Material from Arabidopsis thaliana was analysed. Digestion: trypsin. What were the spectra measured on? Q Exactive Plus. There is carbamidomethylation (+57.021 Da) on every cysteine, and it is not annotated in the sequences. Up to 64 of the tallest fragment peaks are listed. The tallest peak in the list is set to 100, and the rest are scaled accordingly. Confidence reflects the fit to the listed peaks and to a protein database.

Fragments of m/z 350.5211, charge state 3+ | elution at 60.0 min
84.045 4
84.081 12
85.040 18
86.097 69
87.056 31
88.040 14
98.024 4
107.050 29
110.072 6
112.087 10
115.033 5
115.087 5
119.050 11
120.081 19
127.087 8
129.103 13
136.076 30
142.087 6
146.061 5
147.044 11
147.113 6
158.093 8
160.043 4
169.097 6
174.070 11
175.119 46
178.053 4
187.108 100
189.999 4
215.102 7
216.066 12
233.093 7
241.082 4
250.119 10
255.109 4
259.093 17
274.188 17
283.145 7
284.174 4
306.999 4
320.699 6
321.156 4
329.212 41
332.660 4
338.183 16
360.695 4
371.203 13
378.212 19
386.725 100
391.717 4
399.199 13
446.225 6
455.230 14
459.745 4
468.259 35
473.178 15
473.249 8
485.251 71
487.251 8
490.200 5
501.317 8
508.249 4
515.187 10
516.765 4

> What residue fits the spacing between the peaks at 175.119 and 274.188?
The separation is 99.069, consistent with valine (V) at residue mass 99.068.

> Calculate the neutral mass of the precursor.
From (m/z − 1.00728) × 3 we get 1048.541 Da.

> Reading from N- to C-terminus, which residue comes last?
It is arginine (R).

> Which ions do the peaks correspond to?
175.119 is y1 | 274.188 is y2 | 501.317 is y4 | 329.212 is y5^2 | 386.725 is y6^2 | 468.259 is y7^2 | 158.093 is y1-NH3 | 371.203 is y3-NH3 | 320.699 is y5-NH3^2 | 378.212 is y6-NH3^2 | 459.745 is y7-NH3^2 | 87.056 is a1 | 250.119 is a2 | 86.097 is Imm-L/I | 88.040 is Imm-D | 112.087 is Imm-R-NH3 | 136.076 is Imm-Y

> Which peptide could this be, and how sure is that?
1) NYDRLNVR | confident